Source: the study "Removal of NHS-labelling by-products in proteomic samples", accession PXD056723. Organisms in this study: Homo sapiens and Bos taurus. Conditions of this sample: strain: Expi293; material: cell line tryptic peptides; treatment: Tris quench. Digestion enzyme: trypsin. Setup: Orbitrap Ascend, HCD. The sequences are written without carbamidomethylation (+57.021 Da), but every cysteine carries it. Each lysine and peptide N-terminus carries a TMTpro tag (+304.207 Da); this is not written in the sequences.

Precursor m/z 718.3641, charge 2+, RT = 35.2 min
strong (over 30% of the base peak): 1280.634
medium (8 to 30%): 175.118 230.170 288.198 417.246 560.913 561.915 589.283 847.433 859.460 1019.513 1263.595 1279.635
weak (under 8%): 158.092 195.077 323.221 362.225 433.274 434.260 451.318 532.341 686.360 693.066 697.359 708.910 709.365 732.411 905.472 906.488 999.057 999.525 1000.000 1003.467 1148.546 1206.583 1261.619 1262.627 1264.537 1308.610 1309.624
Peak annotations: 158.092 y1-NH3; 175.118 y1; 288.198 y2; 417.246 y3; 433.274 b2; 532.341 b3; 589.283 y5; 709.365 prec-H2O(2+); 732.411 b5; 847.433 b6; 1003.467 y9; 1019.513 b8; 1148.546 b9; 1261.619 b10
Match: GAVAEDGDELR
ID confidence: 0.99
Alternatives: none
Modified residues: only the fixed ones; Formula: C53[13C]7H99N15[15N]2O23; Precursor mass error: -9.7 ppm; Cleavages seen: 7 of 10; Precursor neutral mass: 1434.714 Da; Stretches of unproven order: G1-A2, A4-E5, G7-D8